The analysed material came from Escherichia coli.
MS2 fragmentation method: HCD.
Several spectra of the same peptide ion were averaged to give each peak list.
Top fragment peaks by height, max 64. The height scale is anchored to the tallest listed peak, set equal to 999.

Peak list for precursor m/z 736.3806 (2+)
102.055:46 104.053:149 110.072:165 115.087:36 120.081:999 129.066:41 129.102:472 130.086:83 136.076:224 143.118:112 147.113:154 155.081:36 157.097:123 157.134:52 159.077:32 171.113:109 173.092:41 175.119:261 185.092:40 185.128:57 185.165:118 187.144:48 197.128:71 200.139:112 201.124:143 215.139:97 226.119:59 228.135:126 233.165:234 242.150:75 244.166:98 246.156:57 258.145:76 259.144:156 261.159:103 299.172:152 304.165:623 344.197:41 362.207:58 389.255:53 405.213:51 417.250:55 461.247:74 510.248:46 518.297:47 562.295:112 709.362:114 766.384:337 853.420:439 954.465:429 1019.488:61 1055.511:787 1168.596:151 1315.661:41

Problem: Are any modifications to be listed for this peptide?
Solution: Modifications to report: none.

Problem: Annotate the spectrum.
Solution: {"y1 +R": 175.119, "y2 +A": 246.156, "y4 +SQ": 461.247, "y5 +T": 562.295, "y6 +F": 709.362, "y7 +G": 766.384, "y8 +S": 853.420, "y9 +T": 954.465, "y10 +T": 1055.511, "y11 +I": 1168.596, "y12 +F": 1315.661, "b2 +GV": 157.097, "b3 +F": 304.165, "b4 +I": 417.250, "b5 +T": 518.297, "a2": 129.102, "a4": 389.255, "int IT-CO": 187.144, "int IT-H2O": 197.128, "int IT": 215.139, "int FI-CO": 233.165, "int FI": 261.159, "int FIT-H2O": 344.197, "int FIT": 362.207, "Imm-F": 120.081}

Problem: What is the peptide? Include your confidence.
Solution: GVFITTSGFTSQAR
ID confidence: 99%

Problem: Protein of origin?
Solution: Type IV methyl-directed restriction enzyme EcoKMrr (mrr, P24202), residues 247 to 260.